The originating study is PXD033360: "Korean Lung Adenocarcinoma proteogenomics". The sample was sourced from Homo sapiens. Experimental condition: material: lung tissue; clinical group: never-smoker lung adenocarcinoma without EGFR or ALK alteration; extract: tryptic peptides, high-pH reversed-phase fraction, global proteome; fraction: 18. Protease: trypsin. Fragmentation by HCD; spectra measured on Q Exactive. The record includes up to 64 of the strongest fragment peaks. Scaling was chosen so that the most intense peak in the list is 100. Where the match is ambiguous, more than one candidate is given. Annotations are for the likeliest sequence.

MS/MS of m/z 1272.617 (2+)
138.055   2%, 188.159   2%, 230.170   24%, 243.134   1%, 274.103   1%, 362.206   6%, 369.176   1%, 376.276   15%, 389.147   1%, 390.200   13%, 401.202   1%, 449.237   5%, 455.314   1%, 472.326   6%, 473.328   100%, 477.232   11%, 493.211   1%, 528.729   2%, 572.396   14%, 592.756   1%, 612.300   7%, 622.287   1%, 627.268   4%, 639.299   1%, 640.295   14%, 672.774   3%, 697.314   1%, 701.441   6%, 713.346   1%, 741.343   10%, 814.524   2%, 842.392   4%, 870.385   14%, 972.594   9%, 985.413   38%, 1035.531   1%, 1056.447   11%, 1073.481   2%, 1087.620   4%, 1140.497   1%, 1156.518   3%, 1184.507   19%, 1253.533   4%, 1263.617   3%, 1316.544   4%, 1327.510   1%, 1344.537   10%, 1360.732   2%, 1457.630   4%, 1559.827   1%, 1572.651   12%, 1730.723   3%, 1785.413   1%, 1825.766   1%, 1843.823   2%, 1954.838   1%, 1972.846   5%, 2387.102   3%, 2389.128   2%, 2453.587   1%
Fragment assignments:
376.28  y_1
473.33  y_2
572.40  y_3
701.44  y_4
814.52  y_5
972.59  y_7
1087.62  y_8
1360.73  y_10
1559.83  y_12
390.20  b_1
477.23  b_2
640.30  b_3
741.34  b_4
870.39  b_5
985.41  b_6
1056.45  b_7
1184.51  b_8
1344.54  b_9
1457.63  b_10
1572.65  b_11
1730.72  b_13
1972.85  b_15
455.31  y_2-H2O
622.29  b_3-H2O
1327.51  b_9-NH3
1954.84  b_15-H2O
362.21  a_1
449.24  a_2
612.30  a_3
713.35  a_4
842.39  a_5
1156.52  a_8
1316.54  a_9
1263.62  parent-H2O^2
243.13  int(IE)
274.10  int(DGT)
389.15  int(C(+57.02)ID)
401.20  int(GTIE)
230.17  intact tag
Best hit: (+229.16)-C(+57.02)SYTEDAQC(+57.02)IDGTIEVPK(+229.16) [firm]
Modified residues: a TMT 6/10/11-plex tag on the N-terminus, carbamidomethylation on C1, carbamidomethylation on C9 and a TMT 6/10/11-plex tag on K18
Theoretical neutral mass: 2543.2289 Da
Explained intensity: 90%
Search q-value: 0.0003
Source protein: Beta-2-glycoprotein 1 (APOH, P02749)